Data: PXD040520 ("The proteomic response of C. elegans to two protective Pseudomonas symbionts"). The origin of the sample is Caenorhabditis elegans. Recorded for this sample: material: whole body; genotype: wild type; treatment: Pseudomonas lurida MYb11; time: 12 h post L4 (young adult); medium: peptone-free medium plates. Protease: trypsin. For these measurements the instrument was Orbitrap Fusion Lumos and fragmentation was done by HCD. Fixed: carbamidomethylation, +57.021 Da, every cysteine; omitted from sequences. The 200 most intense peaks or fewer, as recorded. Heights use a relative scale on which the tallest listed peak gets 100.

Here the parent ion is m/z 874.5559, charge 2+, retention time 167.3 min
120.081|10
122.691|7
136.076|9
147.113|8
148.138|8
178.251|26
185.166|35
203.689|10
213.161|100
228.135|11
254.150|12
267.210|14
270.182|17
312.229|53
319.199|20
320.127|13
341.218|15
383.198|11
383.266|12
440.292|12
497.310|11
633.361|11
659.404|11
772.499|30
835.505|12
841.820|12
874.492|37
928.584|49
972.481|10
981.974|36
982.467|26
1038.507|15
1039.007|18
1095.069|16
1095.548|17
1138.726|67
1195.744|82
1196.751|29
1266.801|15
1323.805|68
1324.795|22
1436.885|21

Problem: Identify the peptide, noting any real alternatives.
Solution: VLVLGAGPIGVLNLITAK (99%)

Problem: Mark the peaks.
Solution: {"213.161": "b2", "1195.744": "y12", "1323.805": "y14", "1138.726": "y11", "312.229": "b3", "928.584": "y9", "185.166": "a2", "772.499": "y7", "1196.751": "y12 iso1", "1436.885": "y15", "319.199": "y3", "270.182": "internal VLG", "341.218": "internal LNL", "383.266": "internal LVLG", "659.404": "y6", "228.135": "internal LN", "147.113": "y1"}

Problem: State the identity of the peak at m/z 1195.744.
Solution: mz=1195.744; ion=y12; description=the last 12 residues (GPIGVLNLITAK), charge 1+